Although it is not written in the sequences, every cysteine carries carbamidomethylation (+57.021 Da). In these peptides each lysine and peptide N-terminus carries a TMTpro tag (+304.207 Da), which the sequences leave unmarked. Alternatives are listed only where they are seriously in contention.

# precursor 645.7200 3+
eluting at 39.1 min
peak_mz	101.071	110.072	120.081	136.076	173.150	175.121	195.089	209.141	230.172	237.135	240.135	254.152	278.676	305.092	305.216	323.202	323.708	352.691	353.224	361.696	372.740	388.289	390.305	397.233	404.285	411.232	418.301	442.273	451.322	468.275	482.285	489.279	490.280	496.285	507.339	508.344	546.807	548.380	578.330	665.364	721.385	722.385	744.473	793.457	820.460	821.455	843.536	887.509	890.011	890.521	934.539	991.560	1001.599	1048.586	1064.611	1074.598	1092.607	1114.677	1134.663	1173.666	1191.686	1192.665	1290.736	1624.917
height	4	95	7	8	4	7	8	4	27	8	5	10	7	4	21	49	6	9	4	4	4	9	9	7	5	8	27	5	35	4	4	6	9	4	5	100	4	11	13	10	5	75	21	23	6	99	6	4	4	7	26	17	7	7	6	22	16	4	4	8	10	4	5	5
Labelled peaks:
451.322  y1 +K
508.344  y2 +G
323.202  y3(2+) +H
744.473  y4 +V
372.740  y4(2+)
843.536  y5 +V
1001.599  y7 +GT
418.301  b1 +L
578.330  b2 +C
665.364  b3 +S
722.385  b4 +G
821.455  b5 +V
934.539  b6 +L
991.560  b7 +G
1092.607  b8 +T
1191.686  b9 +V
1290.736  b10 +V
1074.598  b8-H2O
1173.666  b9-H2O
390.305  a1
793.457  a5
1064.611  a8
195.089  int HG
209.141  int VH-CO
237.135  int VH
305.092  int CSG
110.072  imm. H
305.216  tag ion
Shortlist:
1. LCSGVLGTVVHGK, probability 0.99
Modifications: only the fixed ones
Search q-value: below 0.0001
Protein: Mitochondrial carrier homolog 2 (Mtch2, Q791V5)
Residues: 78-90
Taxon: Mus musculus
Observed mass: 1934.138 Da
Residues whose order the peaks leave open: none

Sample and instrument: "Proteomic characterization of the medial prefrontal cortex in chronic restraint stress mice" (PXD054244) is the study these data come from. Material from Mus musculus was analysed. Sample details: material: medial prefrontal cortex. Peptides were generated by digestion with trypsin. MS/MS acquired on Orbitrap Fusion Lumos.